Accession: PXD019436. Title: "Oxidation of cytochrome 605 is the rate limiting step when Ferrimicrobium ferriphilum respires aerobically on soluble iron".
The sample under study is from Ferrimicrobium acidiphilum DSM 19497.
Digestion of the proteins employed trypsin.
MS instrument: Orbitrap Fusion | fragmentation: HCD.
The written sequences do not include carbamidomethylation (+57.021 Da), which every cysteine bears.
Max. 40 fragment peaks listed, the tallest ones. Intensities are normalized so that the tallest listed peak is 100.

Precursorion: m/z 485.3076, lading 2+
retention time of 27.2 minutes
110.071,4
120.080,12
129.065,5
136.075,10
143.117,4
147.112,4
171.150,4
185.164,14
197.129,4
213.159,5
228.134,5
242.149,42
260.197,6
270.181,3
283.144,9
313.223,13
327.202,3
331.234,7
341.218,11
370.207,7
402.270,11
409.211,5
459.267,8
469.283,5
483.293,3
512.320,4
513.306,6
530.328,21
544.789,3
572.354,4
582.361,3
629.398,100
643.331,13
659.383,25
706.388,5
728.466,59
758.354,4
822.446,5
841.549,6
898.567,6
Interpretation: AGLVVQAALK (almost certain, 99%)
Elemental formula: C44H80N12O12
Bond coverage: 9 of 9
From protein: Leucine-specific-binding protein (livK, A0A0D8FQH3)
Location: 339-348
Precursor neutral mass: 968.601 Da
Peptide ends: one end was not made by the enzyme
Order taken from the database: none
Peak annotations:
- 129.065: b2
- 147.112: y1
- 185.164: int. LV-CO
- 213.159: int. LV
- 228.134: int. VQ
- 242.149: b3
- 260.197: y2
- 270.181: int. GLV
- 313.223: y3-H2O
- 327.202: int. VVQ
- 331.234: y3
- 341.218: b4
- 370.207: int. VQAA
- 402.270: y4
- 513.306: y5-NH3
- 530.328: y5
- 629.398: y6
- 728.466: y7
- 841.549: y8
- 898.567: y9